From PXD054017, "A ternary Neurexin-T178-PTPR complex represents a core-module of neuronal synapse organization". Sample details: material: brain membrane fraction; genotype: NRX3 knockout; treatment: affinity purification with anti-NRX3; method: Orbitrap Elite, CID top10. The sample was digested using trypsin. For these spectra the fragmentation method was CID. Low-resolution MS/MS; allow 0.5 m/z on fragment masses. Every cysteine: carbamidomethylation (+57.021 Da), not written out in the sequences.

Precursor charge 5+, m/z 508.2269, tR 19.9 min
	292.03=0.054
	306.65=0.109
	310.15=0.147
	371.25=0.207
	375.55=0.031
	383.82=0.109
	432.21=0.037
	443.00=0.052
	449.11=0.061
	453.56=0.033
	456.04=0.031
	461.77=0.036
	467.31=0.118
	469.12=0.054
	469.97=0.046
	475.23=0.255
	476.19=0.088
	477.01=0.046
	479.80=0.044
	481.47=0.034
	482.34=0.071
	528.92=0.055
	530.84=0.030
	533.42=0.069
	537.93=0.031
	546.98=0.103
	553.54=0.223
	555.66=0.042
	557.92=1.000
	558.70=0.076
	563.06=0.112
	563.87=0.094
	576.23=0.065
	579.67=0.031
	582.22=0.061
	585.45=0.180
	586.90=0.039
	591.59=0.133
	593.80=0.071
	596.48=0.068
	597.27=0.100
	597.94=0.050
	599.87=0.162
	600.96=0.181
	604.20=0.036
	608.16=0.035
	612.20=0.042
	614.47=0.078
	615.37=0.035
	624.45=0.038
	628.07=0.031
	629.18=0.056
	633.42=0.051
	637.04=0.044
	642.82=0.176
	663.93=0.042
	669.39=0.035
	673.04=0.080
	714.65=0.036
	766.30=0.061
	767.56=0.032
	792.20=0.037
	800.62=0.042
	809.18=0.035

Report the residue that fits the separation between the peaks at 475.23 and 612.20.
Subtraction gives 136.97, which matches the residue mass of histidine (H) (137.06).

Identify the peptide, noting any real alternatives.
HGDCRDPVQQPHEGGTPGHGNER
Estimated probability: 99%

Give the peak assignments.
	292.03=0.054 n/a
	306.65=0.109 y5^2+
	310.15=0.147 b3
	371.25=0.207 b6^2+ or y11^3+
	375.55=0.031 n/a
	383.82=0.109 y7^2+
	432.21=0.037 n/a
	443.00=0.052 n/a
	449.11=0.061 n/a
	453.56=0.033 n/a
	456.04=0.031 n/a
	461.77=0.036 n/a
	467.31=0.118 n/a
	469.12=0.054 n/a
	469.97=0.046 n/a
	475.23=0.255 y4
	476.19=0.088 y4 isotope
	477.01=0.046 n/a
	479.80=0.044 n/a
	481.47=0.034 n/a
	482.34=0.071 n/a
	528.92=0.055 n/a
	530.84=0.030 n/a
	533.42=0.069 n/a
	537.93=0.031 n/a
	546.98=0.103 y11-18^2+
	553.54=0.223 n/a
	555.66=0.042 n/a
	557.92=1.000 b15^3+
	558.70=0.076 n/a
	563.06=0.112 n/a
	563.87=0.094 n/a
	576.23=0.065 n/a
	579.67=0.031 n/a
	582.22=0.061 n/a
	585.45=0.180 n/a
	586.90=0.039 n/a
	591.59=0.133 b16^3+
	593.80=0.071 n/a
	596.48=0.068 n/a
	597.27=0.100 b10^2+
	597.94=0.050 n/a
	599.87=0.162 y17^3+
	600.96=0.181 n/a
	604.20=0.036 n/a
	608.16=0.035 n/a
	612.20=0.042 y5
	614.47=0.078 n/a
	615.37=0.035 n/a
	624.45=0.038 n/a
	628.07=0.031 n/a
	629.18=0.056 n/a
	633.42=0.051 n/a
	637.04=0.044 n/a
	642.82=0.176 b18^3+
	663.93=0.042 n/a
	669.39=0.035 y6
	673.04=0.080 n/a
	714.65=0.036 n/a
	766.30=0.061 y7
	767.56=0.032 n/a
	792.20=0.037 n/a
	800.62=0.042 n/a
	809.18=0.035 n/a